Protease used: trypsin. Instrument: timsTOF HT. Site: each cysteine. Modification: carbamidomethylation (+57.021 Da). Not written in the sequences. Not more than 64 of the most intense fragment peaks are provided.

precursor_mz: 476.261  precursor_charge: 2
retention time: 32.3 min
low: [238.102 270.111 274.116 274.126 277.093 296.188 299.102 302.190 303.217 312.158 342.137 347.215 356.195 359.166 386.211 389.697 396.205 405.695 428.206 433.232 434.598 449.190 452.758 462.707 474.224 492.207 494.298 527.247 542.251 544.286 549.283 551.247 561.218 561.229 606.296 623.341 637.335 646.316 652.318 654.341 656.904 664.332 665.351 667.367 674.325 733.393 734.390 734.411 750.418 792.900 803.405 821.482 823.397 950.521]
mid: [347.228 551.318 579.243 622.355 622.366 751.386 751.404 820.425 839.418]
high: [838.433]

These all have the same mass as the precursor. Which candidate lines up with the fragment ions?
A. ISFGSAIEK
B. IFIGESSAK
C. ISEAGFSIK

C, i.e. ISEAGFSIK. Ion matches (b and y): 2 for A, 1 for B and 6 for C.

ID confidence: near certain, 99%
What each peak is: [(312.158, "b3-H2O+"), (347.228, "y3+"), (494.298, "y4+"), (551.318, "y5+"), (622.355, "y6+"), (674.325, "b7-H2O+"), (733.393, "y7-H2O+"), (751.404, "y7+"), (820.425, "y8-H2O+"), (838.433, "y8+")]